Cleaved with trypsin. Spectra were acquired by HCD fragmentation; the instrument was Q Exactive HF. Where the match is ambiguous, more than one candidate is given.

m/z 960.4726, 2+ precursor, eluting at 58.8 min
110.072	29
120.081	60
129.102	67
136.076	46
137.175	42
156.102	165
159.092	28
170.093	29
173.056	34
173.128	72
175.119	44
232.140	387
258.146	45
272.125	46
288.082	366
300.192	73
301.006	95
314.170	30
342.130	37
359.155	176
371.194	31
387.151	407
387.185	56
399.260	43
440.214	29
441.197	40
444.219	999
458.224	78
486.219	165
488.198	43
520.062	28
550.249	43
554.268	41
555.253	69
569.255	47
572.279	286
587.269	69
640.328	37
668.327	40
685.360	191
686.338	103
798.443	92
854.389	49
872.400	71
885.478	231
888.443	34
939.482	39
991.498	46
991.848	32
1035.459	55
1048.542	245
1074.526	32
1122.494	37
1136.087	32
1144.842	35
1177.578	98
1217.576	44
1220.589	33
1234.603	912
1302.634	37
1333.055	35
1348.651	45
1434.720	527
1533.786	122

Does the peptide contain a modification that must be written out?
Yes, lactylation on K6.

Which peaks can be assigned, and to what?
136.076 immonium Y | 173.056 b2 | 175.119 y1 | 232.140 y2 | 258.146 int(K[Lactyl]G) | 272.125 int(GDV) | 288.082 b3 | 300.192 int(VK[Lactyl]) | 314.170 int(DVV) | 359.155 a4 | 371.194 int(GDVV) | 387.151 b4 | 387.185 int(K[Lactyl]GE) | 399.260 int(VVK[Lactyl]) | 444.219 y4 | 458.224 a5 | 486.219 b5 | 550.249 int(K[Lactyl]GEY) | 554.268 y5-H2O | 555.253 y5-NH3 | 572.279 y5 | 668.327 b6-H2O | 685.360 y6 | 686.338 b6 | 798.443 y7 | 854.389 b8-H2O | 872.400 b8 | 885.478 y8 | 1035.459 b9 | 1048.542 y9 | 1122.494 b10 | 1177.578 y10 | 1217.576 b11-H2O | 1234.603 y11 | 1348.651 b12 | 1434.720 y12 | 1533.786 y13

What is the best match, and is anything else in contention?
DGDVVK[Lactyl]GEYSLLQPDGR (90%)

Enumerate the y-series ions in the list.
y1, y2, y4, y5, y6, y7, y8, y9, y10, y11, y12 and y13.